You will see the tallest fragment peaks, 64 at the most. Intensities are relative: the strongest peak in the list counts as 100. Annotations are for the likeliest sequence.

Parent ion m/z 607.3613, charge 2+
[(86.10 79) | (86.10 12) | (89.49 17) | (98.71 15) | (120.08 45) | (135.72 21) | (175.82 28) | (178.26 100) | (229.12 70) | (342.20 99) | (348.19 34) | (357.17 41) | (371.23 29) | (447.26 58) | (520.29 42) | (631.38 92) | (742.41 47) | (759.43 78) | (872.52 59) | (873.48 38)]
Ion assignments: [(348.19, "y(3) +NSK"), (447.26, "y(4) +V"), (631.38, "y(6) +AI"), (759.43, "y(7) +Q"), (872.52, "y(8) +L"), (229.12, "b(2) +LD"), (342.20, "b(3) +I"), (742.41, "y(7)-NH3"), (86.10, "immonium L/I")]
Matches: {"LDILQAIVNSK": 0.99}
PTMs: none; Intensity explained: 61%; Bond coverage: 6 of 10; Precursor neutral mass: 1212.708 Da; Stretches of unproven order: L1-D2, A6-I7, N9-K11

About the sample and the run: Yeast (Saccharomyces cerevisiae) strains expressing HA-tagged Tom40 or a Tom40-18 variant were compared with a pdr5-deletion strain carrying the empty p426-ADH vector, four replicates each. The design likely probes proteins associated with the mitochondrial outer membrane translocase Tom40. Sample details: organism: Saccharomyces cerevisiae. Protein digestion was performed with trypsin. Tandem mass spectra were obtained by HCD.